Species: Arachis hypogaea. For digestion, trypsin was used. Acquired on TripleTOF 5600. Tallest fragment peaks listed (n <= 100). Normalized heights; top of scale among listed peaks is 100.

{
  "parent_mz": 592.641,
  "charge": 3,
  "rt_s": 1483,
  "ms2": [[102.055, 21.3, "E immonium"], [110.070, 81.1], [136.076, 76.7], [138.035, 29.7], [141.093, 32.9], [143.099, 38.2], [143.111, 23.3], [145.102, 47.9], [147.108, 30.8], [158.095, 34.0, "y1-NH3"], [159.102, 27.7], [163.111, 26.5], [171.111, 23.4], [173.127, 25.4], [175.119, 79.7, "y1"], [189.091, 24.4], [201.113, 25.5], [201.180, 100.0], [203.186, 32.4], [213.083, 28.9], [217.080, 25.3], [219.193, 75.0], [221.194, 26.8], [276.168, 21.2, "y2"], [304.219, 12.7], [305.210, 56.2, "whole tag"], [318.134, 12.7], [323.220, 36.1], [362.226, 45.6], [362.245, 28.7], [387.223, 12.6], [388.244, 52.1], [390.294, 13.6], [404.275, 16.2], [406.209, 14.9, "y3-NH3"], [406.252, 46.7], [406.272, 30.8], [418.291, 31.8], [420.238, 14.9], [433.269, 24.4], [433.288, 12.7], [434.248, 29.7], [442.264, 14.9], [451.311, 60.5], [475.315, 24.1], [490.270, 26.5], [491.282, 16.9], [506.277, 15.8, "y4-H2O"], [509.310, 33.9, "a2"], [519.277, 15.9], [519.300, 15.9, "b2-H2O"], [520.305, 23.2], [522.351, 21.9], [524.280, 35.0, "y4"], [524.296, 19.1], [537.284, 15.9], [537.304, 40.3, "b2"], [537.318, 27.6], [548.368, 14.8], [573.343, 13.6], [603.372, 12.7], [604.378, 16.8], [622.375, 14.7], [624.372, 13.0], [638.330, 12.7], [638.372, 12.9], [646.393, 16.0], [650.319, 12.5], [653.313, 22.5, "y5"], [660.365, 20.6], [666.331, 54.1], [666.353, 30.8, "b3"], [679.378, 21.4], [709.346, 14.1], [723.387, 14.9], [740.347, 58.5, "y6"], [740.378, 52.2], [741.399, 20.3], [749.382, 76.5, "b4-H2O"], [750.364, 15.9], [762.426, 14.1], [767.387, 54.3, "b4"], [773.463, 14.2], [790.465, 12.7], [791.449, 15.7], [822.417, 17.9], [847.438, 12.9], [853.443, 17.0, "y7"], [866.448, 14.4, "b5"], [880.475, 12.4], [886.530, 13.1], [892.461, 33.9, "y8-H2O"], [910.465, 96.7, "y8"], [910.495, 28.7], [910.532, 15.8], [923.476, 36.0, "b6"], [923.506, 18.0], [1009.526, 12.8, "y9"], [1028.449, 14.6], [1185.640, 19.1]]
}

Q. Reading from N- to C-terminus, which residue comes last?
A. R, arginine.

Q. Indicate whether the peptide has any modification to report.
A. Yes. Modification list: an iTRAQ 8-plex tag on the N-terminus.

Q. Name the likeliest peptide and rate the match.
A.
- (itraq8)-TMETVGLSETFTR (0.99)

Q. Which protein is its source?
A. Uncharacterized protein (Ahy_B06g079924, A0A444YGL9), residues 44 to 56; it is shared, with other genes numbering 2.

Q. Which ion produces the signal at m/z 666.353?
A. Ion: b3. m/z: 666.353. Corresponds to the first 3 residues (TME), charge 1+.

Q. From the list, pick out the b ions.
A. b2, b3, b4, b5 and b6.

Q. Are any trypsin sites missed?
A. No site was missed.